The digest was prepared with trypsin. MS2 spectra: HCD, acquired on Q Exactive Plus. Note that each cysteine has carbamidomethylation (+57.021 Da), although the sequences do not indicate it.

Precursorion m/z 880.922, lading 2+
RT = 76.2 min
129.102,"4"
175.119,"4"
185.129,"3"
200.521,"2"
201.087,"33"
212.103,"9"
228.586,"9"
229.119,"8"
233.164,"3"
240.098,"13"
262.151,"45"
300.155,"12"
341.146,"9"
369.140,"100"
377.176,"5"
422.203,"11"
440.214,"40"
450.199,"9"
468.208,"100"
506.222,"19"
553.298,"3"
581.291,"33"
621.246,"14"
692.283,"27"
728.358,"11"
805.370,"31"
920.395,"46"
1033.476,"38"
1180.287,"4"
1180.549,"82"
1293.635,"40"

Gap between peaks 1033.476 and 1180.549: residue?
With a residue mass of 147.068, phenylalanine (F) matches the gap of 147.073.

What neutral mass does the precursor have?
Multiplying (m/z − 1.00728) by 2 gives a neutral mass of 1759.829 Da.

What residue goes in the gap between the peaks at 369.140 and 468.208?
Here the gap is 99.068, a match for valine (V) with its residue mass of 99.068.

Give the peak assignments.
175.119 → y1 +R
262.151 → y2 +S
377.176 → y3 +D
506.222 → y4 +E
621.246 → y5 +D
692.283 → y6 +A
805.370 → y7 +I
920.395 → y8 +D
1033.476 → y9 +L
1180.549 → y10 +F
1293.635 → y11 +I
240.098 → b3 +(pyro)-QGA
369.140 → b4 +E
468.208 → b5 +V
581.291 → b6 +I
728.358 → b7 +F
450.199 → b5-H2O
212.103 → a3
341.146 → a4
440.214 → a5
553.298 → a6
185.129 → IA internal
201.087 → AE internal
229.119 → EV internal
300.155 → AEV internal

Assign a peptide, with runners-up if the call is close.
  (pyro)-QGAEVIFLDIADEDSR | high, 99%

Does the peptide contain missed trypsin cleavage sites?
Zero missed sites.